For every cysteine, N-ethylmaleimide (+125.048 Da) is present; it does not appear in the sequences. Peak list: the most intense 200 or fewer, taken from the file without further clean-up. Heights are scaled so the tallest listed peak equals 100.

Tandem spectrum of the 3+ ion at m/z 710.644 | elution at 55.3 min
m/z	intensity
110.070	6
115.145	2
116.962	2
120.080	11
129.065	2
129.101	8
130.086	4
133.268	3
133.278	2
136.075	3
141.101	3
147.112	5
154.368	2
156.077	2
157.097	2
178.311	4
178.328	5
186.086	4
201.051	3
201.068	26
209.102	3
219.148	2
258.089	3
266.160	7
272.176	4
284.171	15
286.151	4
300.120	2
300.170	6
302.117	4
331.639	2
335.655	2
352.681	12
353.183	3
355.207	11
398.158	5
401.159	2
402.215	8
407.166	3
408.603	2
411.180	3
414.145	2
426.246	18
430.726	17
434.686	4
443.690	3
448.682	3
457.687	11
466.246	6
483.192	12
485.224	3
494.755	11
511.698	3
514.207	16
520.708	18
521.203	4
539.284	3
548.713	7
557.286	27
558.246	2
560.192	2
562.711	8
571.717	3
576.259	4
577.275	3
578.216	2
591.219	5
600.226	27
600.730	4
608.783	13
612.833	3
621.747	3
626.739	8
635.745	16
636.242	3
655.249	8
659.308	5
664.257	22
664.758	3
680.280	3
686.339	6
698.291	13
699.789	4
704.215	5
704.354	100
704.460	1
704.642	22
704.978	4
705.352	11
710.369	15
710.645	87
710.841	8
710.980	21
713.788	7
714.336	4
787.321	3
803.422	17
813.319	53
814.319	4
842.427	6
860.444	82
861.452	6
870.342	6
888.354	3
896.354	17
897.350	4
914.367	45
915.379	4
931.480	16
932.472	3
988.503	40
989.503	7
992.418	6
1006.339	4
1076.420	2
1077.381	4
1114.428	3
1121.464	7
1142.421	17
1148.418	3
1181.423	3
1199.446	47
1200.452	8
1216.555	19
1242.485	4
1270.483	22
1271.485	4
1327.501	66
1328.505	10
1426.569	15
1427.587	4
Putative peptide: RECPSDTCGAGVFMAAHK
Probability: 99%
Intensity explained: 82%
Bond coverage: 15 of 17
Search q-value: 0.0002
Residues whose order the peaks leave open: R1-E2, P4-S5
What each peak is: 147.112: y1, 284.171: y2, 355.207: y3, 426.246: y4, 557.286: y5, 704.354: y6, 352.681: y6^2, 803.422: y7, 402.215: y7^2, 860.444: y8, 430.726: y8^2, 931.480: y9, 466.246: y9^2, 988.503: y10, 494.755: y10^2, 1216.555: y11, 608.783: y11^2, 659.308: y12^2, 286.151: b2, 514.207: b3, 698.291: b5, 813.319: b6, 407.166: b6^2, 914.367: b7, 457.687: b7^2, 1142.421: b8, 571.717: b8^2, 1199.446: b9, 600.226: b9^2, 1270.483: b10, 635.745: b10^2, 1327.501: b11, 664.257: b11^2, 1426.569: b12, 713.788: b12^2, 787.321: b13^2, 888.354: b15^2, 992.418: b17^2, 129.101: y1-H2O, 130.086: y1-NH3, 266.160: y2-H2O, 680.280: b5-H2O, 398.158: b6-H2O^2, 896.354: b7-H2O, 448.682: b7-H2O^2, 562.711: b8-H2O^2, 1181.423: b9-H2O, 591.219: b9-H2O^2, 626.739: b10-H2O^2, 655.249: b11-H2O^2, 1114.428: a8, 1242.485: a10, 704.642: prec-H2O^3, 710.645: prec^3, 129.065: GA internal, 157.097: GV internal, 186.086: GAG internal, 209.102: AH internal, 300.120: PSD internal, 411.180: MAAH internal, 414.145: CGAG internal, 110.070: immonium H, 120.080: immonium F, 353.183: y6^2 M+1, 600.730: b9^2 M+1, 636.242: b10^2 M+1, 664.758: b11^2 M+1, 704.978: prec-H2O^3 M+1, 710.980: prec^3 M+1, 814.319: b6 M+1, 861.452: y8 M+1, 897.350: b7-H2O M+1, 989.503: y10 M+1, 1200.452: b9 M+1, 1271.485: b10 M+1, 1328.505: b11 M+1

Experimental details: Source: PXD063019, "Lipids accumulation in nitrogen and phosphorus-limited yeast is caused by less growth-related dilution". Species listed for the study: Yarrowia lipolytica and Rhodotorula toruloides. Sample conditions: strain: IFO0880; material: cells; method: label-free data-dependent acquisition, Orbitrap Fusion Lumos. Digestion was done with trypsin. Fragmentation used: HCD.